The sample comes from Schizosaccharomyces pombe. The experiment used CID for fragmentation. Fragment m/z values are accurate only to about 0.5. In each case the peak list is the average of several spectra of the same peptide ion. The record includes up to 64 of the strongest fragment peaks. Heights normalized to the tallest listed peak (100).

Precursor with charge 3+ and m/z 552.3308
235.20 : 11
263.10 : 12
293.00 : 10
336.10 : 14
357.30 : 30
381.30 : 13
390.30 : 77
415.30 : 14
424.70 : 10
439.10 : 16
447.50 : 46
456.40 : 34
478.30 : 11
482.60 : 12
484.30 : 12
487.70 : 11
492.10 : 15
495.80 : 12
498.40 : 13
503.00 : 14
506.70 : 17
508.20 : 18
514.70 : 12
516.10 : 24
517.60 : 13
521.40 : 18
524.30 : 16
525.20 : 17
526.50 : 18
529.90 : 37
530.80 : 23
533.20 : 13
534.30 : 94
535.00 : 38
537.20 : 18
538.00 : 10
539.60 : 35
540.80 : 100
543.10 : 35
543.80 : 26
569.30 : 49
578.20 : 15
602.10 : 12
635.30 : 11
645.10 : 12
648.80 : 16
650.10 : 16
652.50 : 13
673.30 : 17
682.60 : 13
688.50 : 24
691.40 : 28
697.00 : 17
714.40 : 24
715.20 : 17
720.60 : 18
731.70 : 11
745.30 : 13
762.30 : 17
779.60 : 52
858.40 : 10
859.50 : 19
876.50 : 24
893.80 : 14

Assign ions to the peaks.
{"357.30": "y3 +PLK", "456.40": "y4 +V", "569.30": "y5 +I", "682.60": "y6 +L", "779.60": "y7 +P", "390.30": "y7^2", "447.50": "y8^2 +N", "539.60": "y10^2 +LA", "697.00": "y13^2 +SDL", "263.10": "b2 +VY", "691.40": "b6", "876.50": "b8 +AN", "543.80": "b10^2 +PL", "650.10": "b12^2 +IV", "535.00": "b10-H2O^2", "235.20": "a2"}

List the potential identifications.
VYSDLLANPLIVPLK (confident)

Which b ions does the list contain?
b2, b6, b8, b10 and b12.

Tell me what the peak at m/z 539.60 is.
Peak at m/z 539.60, assigned y10^2: the last 10 residues (LANPLIVPLK), charge 2+.